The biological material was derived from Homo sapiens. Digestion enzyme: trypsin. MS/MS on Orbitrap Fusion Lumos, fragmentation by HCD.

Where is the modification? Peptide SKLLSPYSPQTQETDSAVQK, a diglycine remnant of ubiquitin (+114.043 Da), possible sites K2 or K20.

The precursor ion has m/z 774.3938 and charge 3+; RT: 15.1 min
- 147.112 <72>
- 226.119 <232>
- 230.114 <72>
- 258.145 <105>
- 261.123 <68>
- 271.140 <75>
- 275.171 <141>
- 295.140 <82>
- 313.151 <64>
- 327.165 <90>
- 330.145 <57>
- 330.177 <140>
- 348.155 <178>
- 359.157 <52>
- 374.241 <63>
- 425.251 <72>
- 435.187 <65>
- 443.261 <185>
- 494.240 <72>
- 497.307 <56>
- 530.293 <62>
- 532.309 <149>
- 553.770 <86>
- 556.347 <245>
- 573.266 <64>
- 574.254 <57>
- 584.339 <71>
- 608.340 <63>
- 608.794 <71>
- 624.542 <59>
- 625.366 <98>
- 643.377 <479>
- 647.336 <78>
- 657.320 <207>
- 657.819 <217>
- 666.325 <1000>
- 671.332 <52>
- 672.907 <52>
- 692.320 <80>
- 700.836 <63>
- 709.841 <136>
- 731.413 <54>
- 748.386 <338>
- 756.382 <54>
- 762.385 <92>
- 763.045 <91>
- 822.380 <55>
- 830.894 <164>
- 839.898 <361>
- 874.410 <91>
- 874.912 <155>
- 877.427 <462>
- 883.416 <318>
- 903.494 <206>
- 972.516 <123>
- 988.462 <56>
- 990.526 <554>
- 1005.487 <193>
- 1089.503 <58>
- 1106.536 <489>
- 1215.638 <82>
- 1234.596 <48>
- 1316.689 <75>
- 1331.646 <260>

With the modification on K2 there is a fit to y12 2+ at 666.325, b8 at 990.526 and y10 at 1106.536; with it on K20 there is not. The answer is K2, corresponding to SK[+114.0429]LLSPYSPQTQETDSAVQK.

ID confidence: 99%
Annotation:
666.325 y12 2+
990.526 b8
1106.536 y10
643.377 b5
877.427 y8
839.898 y15 2+
748.386 y7
883.416 y16 2+
1331.646 y12
556.347 b4
226.119 internal PQ
657.819 y12-NH3 2+
657.320 y12-H2O 2+
903.494 b7
1005.487 y9
443.261 b3
348.155 internal SPY
830.894 y15-H2O 2+
874.912 y16-H2O 2+ iso1
532.309 y5
275.171 y2
330.177 b2
709.841 y13 2+
972.516 b8-H2O
258.145 y2-NH3
625.366 b5-H2O
874.410 y16-H2O 2+
327.165 internal PQT
553.770 y10 2+
1215.638 b10
647.336 y6
1316.689 b11
147.112 y1
230.114 internal QT
494.240 y9-H2O 2+
425.251 b3-H2O
608.794 y11-H2O 2+
261.123 internal PY
435.187 internal SPYS
573.266 internal PYSPQ
313.151 b2-NH3
374.241 y3
700.836 y13-H2O 2+
1089.503 y10-NH3
330.145 internal SPY-H2O
988.462 y9-NH3
359.157 internal TQE
1234.596 y11